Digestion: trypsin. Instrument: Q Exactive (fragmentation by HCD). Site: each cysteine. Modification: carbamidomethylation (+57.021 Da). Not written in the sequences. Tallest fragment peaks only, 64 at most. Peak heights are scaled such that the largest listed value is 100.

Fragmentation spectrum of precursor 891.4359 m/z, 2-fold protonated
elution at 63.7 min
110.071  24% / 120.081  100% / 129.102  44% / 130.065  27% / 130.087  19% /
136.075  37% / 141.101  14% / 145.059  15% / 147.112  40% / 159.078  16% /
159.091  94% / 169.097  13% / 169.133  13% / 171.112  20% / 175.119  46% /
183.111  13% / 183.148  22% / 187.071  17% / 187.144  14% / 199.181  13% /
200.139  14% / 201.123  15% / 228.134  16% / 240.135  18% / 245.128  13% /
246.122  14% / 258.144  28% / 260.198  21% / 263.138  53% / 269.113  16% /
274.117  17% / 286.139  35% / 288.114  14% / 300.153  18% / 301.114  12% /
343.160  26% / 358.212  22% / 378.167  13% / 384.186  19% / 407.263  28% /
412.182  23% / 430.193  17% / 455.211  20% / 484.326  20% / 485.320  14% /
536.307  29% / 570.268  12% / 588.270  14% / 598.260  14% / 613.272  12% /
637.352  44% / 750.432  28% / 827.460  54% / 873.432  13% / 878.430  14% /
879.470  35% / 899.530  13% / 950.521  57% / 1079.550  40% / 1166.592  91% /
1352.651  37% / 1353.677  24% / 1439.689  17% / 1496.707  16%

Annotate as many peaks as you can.
147.112 (y1 +K), 260.198 (y2 +L), 407.263 (y3 +F), 536.307 (y4 +E), 637.352 (y5 +T), 750.432 (y6 +L), 879.470 (y7 +E), 950.521 (y8 +A), 1079.550 (y9 +E), 1166.592 (y10 +S), 1352.651 (y11 +W), 1439.689 (y12 +S), 1496.707 (y13 +G), 286.139 (b3 +DGL), 343.160 (b4 +G), 430.193 (b5 +S), 129.102 (y1-H2O), 130.087 (y1-NH3), 412.182 (b5-H2O), 598.260 (b6-H2O), 145.059 (a2), 258.144 (a3), 171.112 (int(GL)), 228.134 (int(GLG)), 246.122 (int(SW-CO)), 274.117 (int(SW)), 378.167 (int(TEF)), 120.081 (F immonium), 159.091 (W immonium)

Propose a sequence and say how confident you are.
DGLGSWSEAELTEFLK
Assignment confidence: very strong, 99%

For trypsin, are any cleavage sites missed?
No missed cleavages.